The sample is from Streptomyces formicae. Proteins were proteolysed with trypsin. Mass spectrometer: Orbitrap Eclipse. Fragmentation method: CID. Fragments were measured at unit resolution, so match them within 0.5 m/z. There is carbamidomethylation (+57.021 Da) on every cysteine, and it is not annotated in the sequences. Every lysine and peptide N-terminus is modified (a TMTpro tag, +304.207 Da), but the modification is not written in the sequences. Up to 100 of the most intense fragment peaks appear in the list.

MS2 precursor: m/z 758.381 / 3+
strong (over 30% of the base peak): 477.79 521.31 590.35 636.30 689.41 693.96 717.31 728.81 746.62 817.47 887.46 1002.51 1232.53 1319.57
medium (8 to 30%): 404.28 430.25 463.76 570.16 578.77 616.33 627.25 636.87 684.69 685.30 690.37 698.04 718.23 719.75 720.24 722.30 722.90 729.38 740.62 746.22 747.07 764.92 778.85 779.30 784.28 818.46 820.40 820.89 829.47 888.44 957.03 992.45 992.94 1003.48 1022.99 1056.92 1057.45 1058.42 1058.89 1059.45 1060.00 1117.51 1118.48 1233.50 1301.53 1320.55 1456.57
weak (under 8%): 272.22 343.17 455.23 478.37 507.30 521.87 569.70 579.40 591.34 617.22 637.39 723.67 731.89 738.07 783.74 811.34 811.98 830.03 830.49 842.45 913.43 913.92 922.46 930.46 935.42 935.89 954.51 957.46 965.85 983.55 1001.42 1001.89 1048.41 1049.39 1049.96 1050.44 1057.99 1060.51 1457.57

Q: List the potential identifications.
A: VWVQHSDDDGLTWSAPR
Posterior probability: 99%

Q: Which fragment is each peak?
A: 272.22 [y2], 343.17 [y3], 430.25 [y4], 616.33 [y5], 717.31 [y6], 887.46 [y8], 1002.51 [y9], 1117.51 [y10], 1232.53 [y11], 1319.57 [y12], 1456.57 [y13], 728.81 [y13^2+], 842.45 [y15^2+], 935.42 [y16^2+], 404.28 [b1], 590.35 [b2], 689.41 [b3], 817.47 [b4], 954.51 [b5], 477.79 [b5^2+], 521.31 [b6^2+], 578.77 [b7^2+], 636.30 [b8^2+], 693.96 [b9^2+], 722.30 [b10^2+], 778.85 [b11^2+], 829.47 [b12^2+], 922.46 [b13^2+], 1001.42 [b15^2+], 1049.96 [b16^2+], 1301.53 [y12-H2O], 627.25 [b8-H2O^2+], 820.40 [b12-H2O^2+], 913.43 [b13-H2O^2+], 957.03 [b14-H2O^2+], 992.45 [b15-H2O^2+], 685.30 [b9-NH3^2+ or b9-H2O^2+], 591.34 [b2 isotope], 617.22 [y5 isotope], 690.37 [b3 isotope], 718.23 [y6 isotope], 818.46 [b4 isotope], 888.44 [y8 isotope], 1003.48 [y9 isotope], 1118.48 [y10 isotope], 1233.50 [y11 isotope], 1320.55 [y12 isotope], 1457.57 [y13 isotope]

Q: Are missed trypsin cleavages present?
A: No missed cleavages.

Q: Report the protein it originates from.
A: exo-alpha-sialidase (KY5_2262c, A0A291Q664), residues 119 to 135.